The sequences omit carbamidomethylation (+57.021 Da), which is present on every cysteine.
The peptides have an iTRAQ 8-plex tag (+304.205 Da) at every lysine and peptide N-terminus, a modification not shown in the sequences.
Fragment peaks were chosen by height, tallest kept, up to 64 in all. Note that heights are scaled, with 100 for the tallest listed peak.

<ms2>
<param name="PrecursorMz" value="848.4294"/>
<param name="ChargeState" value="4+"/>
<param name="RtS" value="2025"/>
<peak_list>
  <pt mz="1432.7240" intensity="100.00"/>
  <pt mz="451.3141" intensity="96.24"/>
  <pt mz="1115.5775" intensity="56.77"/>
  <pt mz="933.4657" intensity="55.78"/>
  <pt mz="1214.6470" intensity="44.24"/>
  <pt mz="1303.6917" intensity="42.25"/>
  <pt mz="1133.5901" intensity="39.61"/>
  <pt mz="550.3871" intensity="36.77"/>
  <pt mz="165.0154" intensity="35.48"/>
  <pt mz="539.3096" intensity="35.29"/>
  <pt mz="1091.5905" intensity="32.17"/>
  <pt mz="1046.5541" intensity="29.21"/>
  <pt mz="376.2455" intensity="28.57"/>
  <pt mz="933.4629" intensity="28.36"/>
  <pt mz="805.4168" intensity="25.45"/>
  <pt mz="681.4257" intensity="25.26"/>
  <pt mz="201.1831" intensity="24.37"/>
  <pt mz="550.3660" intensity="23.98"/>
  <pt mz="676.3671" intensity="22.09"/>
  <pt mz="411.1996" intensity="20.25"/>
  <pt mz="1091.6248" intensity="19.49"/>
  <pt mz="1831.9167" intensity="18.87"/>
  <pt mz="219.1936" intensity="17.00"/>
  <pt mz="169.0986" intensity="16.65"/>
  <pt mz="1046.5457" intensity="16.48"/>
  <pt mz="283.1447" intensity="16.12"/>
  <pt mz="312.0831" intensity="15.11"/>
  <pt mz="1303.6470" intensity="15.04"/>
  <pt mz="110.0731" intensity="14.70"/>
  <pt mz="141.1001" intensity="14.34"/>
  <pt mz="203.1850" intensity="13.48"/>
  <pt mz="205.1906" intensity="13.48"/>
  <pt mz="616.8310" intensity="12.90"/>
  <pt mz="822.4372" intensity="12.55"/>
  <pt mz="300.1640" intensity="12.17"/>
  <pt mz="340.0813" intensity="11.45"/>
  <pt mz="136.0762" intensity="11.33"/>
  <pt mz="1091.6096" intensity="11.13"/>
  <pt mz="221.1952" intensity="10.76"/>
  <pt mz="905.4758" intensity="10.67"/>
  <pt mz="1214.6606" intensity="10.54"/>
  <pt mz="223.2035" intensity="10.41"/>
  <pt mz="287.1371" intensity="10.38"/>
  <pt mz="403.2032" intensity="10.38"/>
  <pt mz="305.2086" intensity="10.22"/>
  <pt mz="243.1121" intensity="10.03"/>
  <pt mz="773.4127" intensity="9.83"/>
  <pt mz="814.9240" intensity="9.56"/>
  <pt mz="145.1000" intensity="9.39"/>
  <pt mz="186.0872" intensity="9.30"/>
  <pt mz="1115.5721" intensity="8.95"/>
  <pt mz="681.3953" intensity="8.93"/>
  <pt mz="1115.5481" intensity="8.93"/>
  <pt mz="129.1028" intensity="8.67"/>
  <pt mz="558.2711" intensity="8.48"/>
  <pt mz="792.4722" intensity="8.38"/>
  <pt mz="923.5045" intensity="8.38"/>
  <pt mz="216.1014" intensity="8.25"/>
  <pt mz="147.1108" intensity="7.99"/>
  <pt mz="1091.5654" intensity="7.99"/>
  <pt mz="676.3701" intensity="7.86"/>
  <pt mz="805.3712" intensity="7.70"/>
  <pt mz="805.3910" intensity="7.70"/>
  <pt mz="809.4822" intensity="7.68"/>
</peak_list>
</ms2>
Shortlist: {"AYHEQLSVAEITNACFEP[+15.9949]SNQMVK": "possible", "AYHEQLSVAEITNACFEPSNQM[+15.9949]VK": "unlikely"}
Localization is not certain.
From protein: Tubulin alpha chain (TUBA5, A0ABI7XHG5)
Position in protein: 347-370
Taxon: Felis catus
Neutral mass: 3389.688 Da
Peaks accounted for (best match): 110.0731 -> imm H; 136.0762 -> imm Y; 186.0872 -> int. NA; 376.2455 -> b_1; 403.2032 -> b_4 2+; 451.3141 -> y_1; 539.3096 -> b_2; 550.3871 -> y_2; 616.8310 -> b_8 2+; 676.3701 -> b_3; 681.4257 -> y_3; 773.4127 -> b_11 2+; 792.4722 -> y_4-NH3; 805.4168 -> b_4; 809.4822 -> y_4; 814.9240 -> b_12-H2O 2+; 905.4758 -> a_5; 933.4657 -> b_5; 1046.5541 -> b_6; 1115.5775 -> b_7-H2O; 1133.5901 -> b_7; 1214.6470 -> b_8-H2O; 1303.6917 -> b_9; 1432.7240 -> b_10; 1831.9167 -> b_14

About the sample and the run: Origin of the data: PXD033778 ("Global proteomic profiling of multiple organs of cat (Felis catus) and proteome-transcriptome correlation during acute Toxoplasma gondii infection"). The sample derives from Felis catus. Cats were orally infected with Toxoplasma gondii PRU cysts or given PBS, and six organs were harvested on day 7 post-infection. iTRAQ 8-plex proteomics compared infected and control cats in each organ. Recorded for this sample: time: 7 days post-infection. Enzyme: trypsin. Spectra were acquired on TripleTOF 5600.